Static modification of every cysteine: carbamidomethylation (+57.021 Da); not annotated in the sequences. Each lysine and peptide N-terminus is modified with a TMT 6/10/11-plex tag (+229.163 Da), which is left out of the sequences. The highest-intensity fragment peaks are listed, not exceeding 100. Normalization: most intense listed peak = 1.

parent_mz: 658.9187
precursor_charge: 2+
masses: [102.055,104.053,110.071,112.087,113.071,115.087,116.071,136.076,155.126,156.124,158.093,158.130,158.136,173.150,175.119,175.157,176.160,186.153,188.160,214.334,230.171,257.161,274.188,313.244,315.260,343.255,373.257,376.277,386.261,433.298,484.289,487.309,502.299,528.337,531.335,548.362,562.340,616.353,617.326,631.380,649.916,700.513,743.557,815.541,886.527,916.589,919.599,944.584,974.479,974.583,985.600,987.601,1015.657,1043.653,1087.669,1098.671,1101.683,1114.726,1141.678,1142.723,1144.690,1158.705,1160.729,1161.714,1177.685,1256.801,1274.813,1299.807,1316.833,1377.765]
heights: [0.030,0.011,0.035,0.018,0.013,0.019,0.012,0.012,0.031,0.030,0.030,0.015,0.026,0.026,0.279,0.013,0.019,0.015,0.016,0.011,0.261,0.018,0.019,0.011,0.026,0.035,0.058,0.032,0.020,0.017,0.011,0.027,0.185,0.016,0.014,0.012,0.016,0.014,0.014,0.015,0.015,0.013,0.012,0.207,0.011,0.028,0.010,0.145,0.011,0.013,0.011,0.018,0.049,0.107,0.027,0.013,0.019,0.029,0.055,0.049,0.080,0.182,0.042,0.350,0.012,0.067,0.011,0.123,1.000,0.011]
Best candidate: LKDEVVR (99%)
PTMs: only the fixed ones
Theoretical neutral mass: 1315.8229 Da
Matched intensity: 63%
Bond coverage: 6 of 6
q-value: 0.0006
Protein: Structural maintenance of chromosomes protein 1A (SMC1A, Q14683)
Residues: 212-218
Taxon: Homo sapiens
Observed mass: 1315.823 Da
Residues the ladder does not order: none
Fragment annotation: precursor = 1316.83, y1 = 175.12, cleaved tag = 230.17, b3 = 815.54, y4 = 502.30, b4 = 944.58, b5 = 1043.65, y3 = 373.26, b6 = 1142.72, a5 = 1015.66, b1 = 343.26, Imm-E = 102.06, y1-NH3 = 158.09, a6 = 1114.73, a4 = 916.59, a1 = 315.26, y2 = 274.19, Imm-R-NH3 = 112.09, y2-NH3 = 257.16, precursor-H2O(2+) = 649.92, y5 = 617.33, y6 = 974.58, b2 = 700.51, y4-H2O = 484.29

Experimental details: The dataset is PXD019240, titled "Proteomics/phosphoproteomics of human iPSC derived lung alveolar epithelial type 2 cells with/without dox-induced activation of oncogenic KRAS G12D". Source organism: Homo sapiens. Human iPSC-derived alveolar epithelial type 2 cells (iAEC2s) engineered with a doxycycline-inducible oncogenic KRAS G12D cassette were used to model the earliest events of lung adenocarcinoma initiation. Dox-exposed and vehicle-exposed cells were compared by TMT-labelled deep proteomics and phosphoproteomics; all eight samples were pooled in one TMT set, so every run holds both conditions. Experimental condition: strain: iPSC line with NKX2-1 GFP and SFTPC tdTomato reporters; material: iPSC-derived alveolar epithelial type 2 cells; genotype: doxycycline-inducible KRAS G12D in AAVS1; extract: whole proteome; tmt mix: doxycycline vs vehicle. Peptides were produced with trypsin as the protease. These spectra were measured on Q Exactive HF-X. Where isotope peaks gave a fragment's charge, it was converted to its singly charged m/z.